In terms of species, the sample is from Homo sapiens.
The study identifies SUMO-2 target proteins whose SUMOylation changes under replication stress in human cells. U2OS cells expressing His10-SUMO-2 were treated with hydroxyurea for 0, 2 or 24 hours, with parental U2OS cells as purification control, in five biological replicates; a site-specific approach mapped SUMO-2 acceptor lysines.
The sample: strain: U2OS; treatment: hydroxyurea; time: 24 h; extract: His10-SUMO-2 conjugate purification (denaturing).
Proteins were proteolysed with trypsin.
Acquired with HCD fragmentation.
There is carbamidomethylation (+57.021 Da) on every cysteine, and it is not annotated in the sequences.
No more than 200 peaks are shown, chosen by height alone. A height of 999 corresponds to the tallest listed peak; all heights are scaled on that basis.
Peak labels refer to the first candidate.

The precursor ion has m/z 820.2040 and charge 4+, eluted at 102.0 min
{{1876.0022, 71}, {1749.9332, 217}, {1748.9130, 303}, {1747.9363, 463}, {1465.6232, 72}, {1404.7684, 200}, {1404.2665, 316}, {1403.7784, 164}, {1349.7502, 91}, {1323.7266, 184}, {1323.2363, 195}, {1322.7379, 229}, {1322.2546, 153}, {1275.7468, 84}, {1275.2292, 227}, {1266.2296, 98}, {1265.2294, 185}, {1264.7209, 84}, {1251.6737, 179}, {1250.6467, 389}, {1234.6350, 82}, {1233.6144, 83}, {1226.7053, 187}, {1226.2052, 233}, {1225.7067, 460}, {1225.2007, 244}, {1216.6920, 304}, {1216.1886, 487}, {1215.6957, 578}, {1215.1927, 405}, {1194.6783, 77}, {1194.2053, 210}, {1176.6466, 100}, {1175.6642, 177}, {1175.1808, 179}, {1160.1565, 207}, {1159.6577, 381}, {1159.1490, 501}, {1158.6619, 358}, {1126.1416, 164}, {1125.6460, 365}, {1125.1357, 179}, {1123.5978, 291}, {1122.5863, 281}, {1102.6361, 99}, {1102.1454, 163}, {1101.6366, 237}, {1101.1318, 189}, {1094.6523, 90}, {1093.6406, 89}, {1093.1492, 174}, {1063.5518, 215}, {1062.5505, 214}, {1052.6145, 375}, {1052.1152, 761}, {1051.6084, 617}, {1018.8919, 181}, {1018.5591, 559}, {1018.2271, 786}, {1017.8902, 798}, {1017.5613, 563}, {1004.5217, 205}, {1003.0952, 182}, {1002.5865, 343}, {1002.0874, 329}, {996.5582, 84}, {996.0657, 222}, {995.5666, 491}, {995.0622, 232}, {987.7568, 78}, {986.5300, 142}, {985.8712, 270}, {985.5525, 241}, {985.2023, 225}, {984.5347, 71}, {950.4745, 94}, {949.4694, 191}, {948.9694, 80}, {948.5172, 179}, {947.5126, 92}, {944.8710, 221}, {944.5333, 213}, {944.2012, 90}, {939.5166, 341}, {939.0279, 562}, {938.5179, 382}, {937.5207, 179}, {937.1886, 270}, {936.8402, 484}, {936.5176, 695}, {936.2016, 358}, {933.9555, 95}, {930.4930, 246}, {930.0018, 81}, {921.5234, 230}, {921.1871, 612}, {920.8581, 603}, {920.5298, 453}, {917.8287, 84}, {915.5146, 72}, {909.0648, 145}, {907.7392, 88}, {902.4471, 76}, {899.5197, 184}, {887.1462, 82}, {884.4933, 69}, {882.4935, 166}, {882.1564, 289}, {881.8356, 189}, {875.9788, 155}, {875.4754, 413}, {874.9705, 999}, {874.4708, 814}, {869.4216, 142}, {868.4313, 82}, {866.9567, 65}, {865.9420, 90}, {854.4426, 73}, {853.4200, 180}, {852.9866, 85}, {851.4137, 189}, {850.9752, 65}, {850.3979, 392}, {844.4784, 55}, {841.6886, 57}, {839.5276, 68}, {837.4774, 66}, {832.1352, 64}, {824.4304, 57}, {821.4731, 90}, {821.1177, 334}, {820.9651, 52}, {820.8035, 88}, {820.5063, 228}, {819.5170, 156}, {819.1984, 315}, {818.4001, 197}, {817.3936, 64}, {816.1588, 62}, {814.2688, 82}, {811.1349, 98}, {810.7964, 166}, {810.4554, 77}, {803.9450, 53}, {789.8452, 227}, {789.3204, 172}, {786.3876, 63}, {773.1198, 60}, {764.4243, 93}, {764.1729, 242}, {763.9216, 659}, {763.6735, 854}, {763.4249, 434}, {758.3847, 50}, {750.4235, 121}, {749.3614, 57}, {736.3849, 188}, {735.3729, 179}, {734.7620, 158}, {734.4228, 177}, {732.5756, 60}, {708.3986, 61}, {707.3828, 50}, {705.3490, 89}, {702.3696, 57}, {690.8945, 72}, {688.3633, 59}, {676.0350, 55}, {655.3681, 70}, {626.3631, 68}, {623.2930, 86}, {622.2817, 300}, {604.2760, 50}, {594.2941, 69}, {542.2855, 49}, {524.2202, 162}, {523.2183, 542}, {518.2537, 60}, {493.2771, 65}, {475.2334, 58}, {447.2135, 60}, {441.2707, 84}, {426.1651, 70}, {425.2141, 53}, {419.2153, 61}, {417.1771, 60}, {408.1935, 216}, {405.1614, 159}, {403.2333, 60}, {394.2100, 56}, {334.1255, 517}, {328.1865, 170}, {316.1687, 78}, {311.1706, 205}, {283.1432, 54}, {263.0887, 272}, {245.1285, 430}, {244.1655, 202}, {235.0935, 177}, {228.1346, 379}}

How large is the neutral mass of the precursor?
From (m/z − 1.00728) × 4 we get 3276.787 Da.

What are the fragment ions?
707.3828 -> y(5); 948.5172 -> y(7) +IQ; 1122.5863 -> y(9) +SS; 1250.6467 -> y(10) +Q; 1747.9363 -> y(15); 874.4708 -> y(15)++; 1876.0022 -> y(16) +K; 938.5179 -> y(16)++; 995.0622 -> y(17)++ +I; 1051.6084 -> y(18)++ +L; 1101.1318 -> y(19)++ +V; 734.4228 -> y(19)+++; 1158.6619 -> y(20)++ +D; 1215.1927 -> y(21)++ +L; 810.4554 -> y(21)+++; 1264.7209 -> y(22)++ +V; 1322.2546 -> y(23)++ +D; 881.8356 -> y(23)+++; 1403.7784 -> y(24)++ +Y; 936.2016 -> y(24)+++; 985.2023 -> y(25)+++ +F; 1017.5613 -> y(26)+++ +P; 763.4249 -> y(26)++++; 228.1346 -> b(2) +NL; 818.4001 -> y(6)-NH3; 1233.6144 -> y(10)-NH3; 865.9420 -> y(15)-NH3++; 930.0018 -> y(16)-NH3++; 986.5300 -> y(17)-NH3++; 328.1865 -> internal DVL; 408.1935 -> internal PFY; 426.1651 -> internal FYD; 441.2707 -> internal LDVL; 523.2183 -> internal PFYD; 735.3729 -> internal PFYDVL; 524.2202 -> internal PFYD isotope; 734.7620 -> y(19)+++ isotope; 763.6735 -> y(26)++++ isotope; 763.9216 -> y(26)++++ 2nd isotope; 764.1729 -> y(26)++++ 3rd isotope; 810.7964 -> y(21)+++ isotope; 811.1349 -> y(21)+++ 2nd isotope; 874.9705 -> y(15)++ isotope; 875.4754 -> y(15)++ 2nd isotope; 875.9788 -> y(15)++ 3rd isotope; 939.0279 -> y(16)++ isotope; 995.5666 -> y(17)++ isotope; 996.0657 -> y(17)++ 2nd isotope; 1017.8902 -> y(26)+++ isotope; 1018.2271 -> y(26)+++ 2nd isotope; 1018.5591 -> y(26)+++ 3rd isotope; 1052.1152 -> y(18)++ isotope; 1052.6145 -> y(18)++ 2nd isotope; 1101.6366 -> y(19)++ isotope; 1102.1454 -> y(19)++ 2nd isotope; 1123.5978 -> y(9) isotope; 1215.6957 -> y(21)++ isotope; 1216.1886 -> y(21)++ 2nd isotope; 1216.6920 -> y(21)++ 3rd isotope; 1265.2294 -> y(22)++ isotope

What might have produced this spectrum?
NLPFYDVLDVLIKPTSLVQSSIQRFQEK
Certainty: 0.99